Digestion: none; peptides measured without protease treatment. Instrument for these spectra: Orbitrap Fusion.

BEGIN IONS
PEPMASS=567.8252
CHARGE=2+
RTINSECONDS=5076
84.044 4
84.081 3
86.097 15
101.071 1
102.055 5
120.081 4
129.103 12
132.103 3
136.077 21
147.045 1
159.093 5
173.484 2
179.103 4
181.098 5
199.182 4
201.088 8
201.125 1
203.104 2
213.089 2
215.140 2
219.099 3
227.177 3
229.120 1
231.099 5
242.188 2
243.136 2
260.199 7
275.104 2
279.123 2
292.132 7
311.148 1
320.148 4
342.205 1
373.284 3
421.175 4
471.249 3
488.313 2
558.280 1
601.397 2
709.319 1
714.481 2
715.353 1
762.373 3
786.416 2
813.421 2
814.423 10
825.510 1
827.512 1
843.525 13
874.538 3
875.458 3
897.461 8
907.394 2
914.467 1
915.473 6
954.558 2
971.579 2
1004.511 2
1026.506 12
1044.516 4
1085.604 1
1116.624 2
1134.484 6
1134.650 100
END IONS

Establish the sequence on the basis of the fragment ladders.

Precursor neutral mass is 1133.636 Da (m/z 567.8252, charge state 2+).

With water plus a proton (19.018) as the starting point, the y ladder from the C-terminus reads:
y1 132.103: +113.085 = L/I
y2 260.199: +128.096 = K
y3 373.284: +113.085 = L/I
y4 488.313: +115.029 = D
y5 601.397: +113.084 = L/I
y6 714.481: +113.084 = L/I
y7 843.525: +129.044 = E
y8 971.579: +128.054 = Q
Difference between MH+ and the last y ion: 163.06 = Y

The b series is read from the N-terminus and starts from a proton (1.007):
b2 292.132: +291.125 = maybe Q + Y; order not shown
b3 421.175: +129.043 = E
b? 762.373: +341.198 = unidentified residues
b? 875.458: +113.085 = L/I
MH+ minus water minus the last b ion: 241.17 = maybe K + L/I; order not shown

Spectrum assigned to YQELLDIKL (calc. 1133.633 Da). The mass differences alone cannot distinguish L from I.

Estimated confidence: 0.99
Assignments: 1134.650: p | 136.077: immonium Y | 86.097: immonium L/I | 843.525: y7 | 292.132: b2 | 260.199: y2 | 102.055: immonium E | 84.044: immonium E-H2O | 421.175: b3 | 762.373: b6 | 875.458: b7 | 84.081: immonium K-NH3 | 373.284: y3 | 132.103: y1 | 471.249: internal ELLD | 714.481: y6 | 971.579: y8 | 601.397: y5 | 954.558: y8-NH3 | 275.104: b2-NH3 | 488.313: y4 | 242.188: y2-H2O | 342.205: internal LLD | 825.510: y7-H2O | 101.071: immonium Q